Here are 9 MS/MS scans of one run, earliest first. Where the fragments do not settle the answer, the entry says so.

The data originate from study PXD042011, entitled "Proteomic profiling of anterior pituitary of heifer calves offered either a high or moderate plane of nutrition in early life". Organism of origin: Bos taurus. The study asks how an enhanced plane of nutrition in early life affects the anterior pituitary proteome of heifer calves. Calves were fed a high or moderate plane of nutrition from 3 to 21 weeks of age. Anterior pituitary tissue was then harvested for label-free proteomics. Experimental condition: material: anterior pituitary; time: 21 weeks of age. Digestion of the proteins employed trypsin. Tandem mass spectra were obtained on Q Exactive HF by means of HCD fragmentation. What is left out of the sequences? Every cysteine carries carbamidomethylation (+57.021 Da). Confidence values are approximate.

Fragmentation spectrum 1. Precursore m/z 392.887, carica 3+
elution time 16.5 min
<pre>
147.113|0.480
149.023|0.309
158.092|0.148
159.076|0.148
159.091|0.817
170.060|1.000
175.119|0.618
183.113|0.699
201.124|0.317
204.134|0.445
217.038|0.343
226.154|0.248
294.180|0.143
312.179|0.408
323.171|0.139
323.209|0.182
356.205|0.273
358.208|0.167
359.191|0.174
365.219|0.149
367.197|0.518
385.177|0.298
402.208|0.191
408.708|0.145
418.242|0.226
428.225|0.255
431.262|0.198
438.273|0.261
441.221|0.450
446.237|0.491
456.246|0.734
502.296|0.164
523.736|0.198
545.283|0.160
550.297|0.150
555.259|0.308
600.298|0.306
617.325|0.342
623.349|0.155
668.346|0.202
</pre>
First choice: RSTTLDAGNIK with an M+1 precursor - likely, 75%; alternatively other - long shot, 25%
Peak labels:
mz,ion
147.113,y_1
418.242,a_4
428.225,b_4-H2O
431.262,y_4
446.237,b_4
502.296,y_5
600.298,y_6-NH3
617.325,y_6

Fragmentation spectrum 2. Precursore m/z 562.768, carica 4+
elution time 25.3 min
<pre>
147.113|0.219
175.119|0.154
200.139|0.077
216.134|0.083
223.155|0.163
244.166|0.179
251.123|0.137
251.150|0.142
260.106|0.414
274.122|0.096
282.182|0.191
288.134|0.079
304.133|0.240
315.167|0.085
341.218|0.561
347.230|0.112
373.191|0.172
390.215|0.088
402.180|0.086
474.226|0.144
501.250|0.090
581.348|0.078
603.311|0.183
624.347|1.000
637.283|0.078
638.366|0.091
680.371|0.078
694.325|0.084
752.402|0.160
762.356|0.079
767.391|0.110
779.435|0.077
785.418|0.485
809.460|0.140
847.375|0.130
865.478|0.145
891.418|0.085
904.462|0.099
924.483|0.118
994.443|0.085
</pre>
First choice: SKEEYQQTWYHEGPHSLK with an M+1 precursor - near certain, 99%
Modifications: none | Species: Bos taurus | Residues whose order the peaks leave open: S1-K2, Q6-T8, W9-Y10, P14-H15, S16-L17
Peak labels:
mz,ion
147.113,y_1
216.134,b_2
347.230,y_3
474.226,b_4
581.348,y_5
637.283,b_5
638.366,y_6
767.391,y_7
904.462,y_8
994.443,b_8

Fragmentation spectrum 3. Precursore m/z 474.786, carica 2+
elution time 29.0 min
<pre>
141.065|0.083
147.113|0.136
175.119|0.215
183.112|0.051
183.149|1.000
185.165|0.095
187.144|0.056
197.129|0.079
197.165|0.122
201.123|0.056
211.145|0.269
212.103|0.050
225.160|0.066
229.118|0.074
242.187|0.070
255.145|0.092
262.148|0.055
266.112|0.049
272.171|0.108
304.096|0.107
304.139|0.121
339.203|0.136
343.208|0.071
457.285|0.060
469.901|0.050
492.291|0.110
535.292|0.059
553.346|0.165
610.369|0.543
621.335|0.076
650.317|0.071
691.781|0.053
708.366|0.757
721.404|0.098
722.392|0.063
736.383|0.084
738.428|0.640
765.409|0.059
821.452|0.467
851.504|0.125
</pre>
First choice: PIQGPLAPR - near certain, 99%
Modifications: none | Species: Bos taurus | Residues whose order the peaks leave open: P5-L6
Peak labels:
mz,ion
175.119,y_1
183.149,a_2
211.145,b_2
255.145,y_2-NH3
272.171,y_2
339.203,b_3
343.208,y_3
553.346,y_5
610.369,y_6
721.404,y_7-NH3
738.428,y_7
851.504,y_8

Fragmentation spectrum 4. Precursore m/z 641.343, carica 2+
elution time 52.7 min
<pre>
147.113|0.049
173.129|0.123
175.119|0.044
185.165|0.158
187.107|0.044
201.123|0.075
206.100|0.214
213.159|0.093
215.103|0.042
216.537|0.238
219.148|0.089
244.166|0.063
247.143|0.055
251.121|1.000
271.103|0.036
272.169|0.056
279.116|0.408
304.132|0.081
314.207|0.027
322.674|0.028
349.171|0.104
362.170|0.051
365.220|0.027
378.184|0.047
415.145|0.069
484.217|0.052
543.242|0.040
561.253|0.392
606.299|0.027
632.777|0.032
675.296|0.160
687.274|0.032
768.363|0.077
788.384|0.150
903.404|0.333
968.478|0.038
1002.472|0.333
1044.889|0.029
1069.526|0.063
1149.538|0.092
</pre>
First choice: LVTSIGNIVNHD - likely, 80%; alternatively other - long shot, 20%
Peak labels:
mz,ion
185.165,a_2
213.159,b_2
271.103,y_2
314.207,b_3
484.217,y_4
768.363,y_7
968.478,y_9
1069.526,y_10

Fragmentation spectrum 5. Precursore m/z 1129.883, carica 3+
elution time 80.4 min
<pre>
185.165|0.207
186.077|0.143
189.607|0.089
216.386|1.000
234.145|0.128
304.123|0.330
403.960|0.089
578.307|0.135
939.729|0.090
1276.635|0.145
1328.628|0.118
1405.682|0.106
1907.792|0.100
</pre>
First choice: LVSSSNAMENASHQANLQVESLQEQLNMVSK with an M+1 precursor - toss-up, 60%; alternatively other - toss-up, 40%
Peak labels:
mz,ion
185.165,a_2
234.145,y_2
578.307,y_5
1276.635,y_11
1405.682,y_12

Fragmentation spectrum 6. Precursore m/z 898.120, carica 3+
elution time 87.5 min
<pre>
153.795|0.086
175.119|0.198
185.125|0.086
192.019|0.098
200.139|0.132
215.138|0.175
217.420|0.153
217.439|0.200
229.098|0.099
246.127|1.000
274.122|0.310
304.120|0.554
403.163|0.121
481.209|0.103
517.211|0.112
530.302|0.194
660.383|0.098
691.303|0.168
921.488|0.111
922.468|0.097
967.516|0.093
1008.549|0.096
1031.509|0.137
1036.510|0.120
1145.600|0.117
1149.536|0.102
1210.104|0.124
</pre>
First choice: CIENLEGLQSLRELDLYDNQIR with an M+1 precursor - very likely, 85%; alternatively other - long shot, 15%
Modifications: only the fixed ones | Species: Bos taurus | Residues whose order the peaks leave open: C1-I2, L5-L14, L16-D18, N19-I21
Peak labels:
mz,ion
175.119,y_1
246.127,a_2
274.122,b_2
403.163,b_3
517.211,b_4
530.302,y_4
921.488,y_7
1036.510,y_8

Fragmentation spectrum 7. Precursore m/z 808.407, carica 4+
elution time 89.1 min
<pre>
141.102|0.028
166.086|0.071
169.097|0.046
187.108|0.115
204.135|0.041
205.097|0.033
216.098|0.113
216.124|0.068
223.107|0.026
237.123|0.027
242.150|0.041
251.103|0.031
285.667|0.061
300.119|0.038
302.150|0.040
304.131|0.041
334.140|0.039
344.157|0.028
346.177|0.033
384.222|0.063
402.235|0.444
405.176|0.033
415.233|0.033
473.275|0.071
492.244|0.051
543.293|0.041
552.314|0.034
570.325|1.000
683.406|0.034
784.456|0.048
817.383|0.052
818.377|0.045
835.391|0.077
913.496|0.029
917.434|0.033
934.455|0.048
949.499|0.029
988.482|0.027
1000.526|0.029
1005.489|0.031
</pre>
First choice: DVPGFLQQSQSSGPGQAAVWHRLEELYTK with an M+2 precursor - long shot, 25%; alternatively other - likely, 75%
Peak labels:
mz,ion
187.108,a_2
949.499,y_16++
1005.489,y_27+++

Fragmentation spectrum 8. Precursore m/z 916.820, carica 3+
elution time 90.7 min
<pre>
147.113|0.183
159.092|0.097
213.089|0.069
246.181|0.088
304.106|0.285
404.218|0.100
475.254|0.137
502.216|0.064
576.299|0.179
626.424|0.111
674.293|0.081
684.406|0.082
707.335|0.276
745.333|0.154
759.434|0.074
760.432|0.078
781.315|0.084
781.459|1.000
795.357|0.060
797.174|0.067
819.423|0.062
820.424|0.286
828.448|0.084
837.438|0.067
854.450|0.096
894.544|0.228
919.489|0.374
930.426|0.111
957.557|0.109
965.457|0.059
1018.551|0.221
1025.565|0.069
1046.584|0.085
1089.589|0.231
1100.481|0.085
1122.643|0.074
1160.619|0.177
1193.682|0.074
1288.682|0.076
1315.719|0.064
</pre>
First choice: WQQLANINTSGNNLAEVLPPALQGAK with an M+1 precursor - likely, 75%; alternatively other - long shot, 25%
Peak labels:
mz,ion
147.113,y_1
159.092,imm. W
684.406,y_7
781.459,y_8
837.438,b_7-NH3
854.450,b_7
894.544,y_9
1122.643,y_11
1193.682,y_12

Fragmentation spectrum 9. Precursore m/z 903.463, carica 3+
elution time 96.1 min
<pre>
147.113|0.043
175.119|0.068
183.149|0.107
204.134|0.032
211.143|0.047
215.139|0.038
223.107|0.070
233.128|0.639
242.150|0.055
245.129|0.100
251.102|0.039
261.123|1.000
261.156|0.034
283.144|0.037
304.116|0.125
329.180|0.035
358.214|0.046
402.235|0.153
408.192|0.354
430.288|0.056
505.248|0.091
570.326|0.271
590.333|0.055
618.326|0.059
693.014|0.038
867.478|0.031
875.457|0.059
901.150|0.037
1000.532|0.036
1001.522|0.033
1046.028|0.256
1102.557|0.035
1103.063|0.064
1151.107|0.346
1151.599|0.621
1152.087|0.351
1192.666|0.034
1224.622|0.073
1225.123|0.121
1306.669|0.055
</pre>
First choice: PYFPIPEDYTFIQNVPLEDRVR - very likely, 90%
Modifications: none | Species: Bos taurus | Residues whose order the peaks leave open: P1-Y2, P6-D8, Y9-D19, R20-V21
Peak labels:
mz,ion
175.119,y_1
183.149,int. PI-CO
211.143,int. PI
233.128,a_2
242.150,int. IQ
245.129,int. FP
261.123,b_2
358.214,int. FPI
408.192,b_3
430.288,y_3
505.248,b_4
590.333,a_5
618.326,b_5
867.478,y_7-NH3
875.457,y_14++
1046.028,y_17++
1102.557,y_18++
1103.063,y_18++ M+1
1151.107,y_19++
1151.599,y_19++ M+1
1224.622,y_20++
1225.123,y_20++ M+1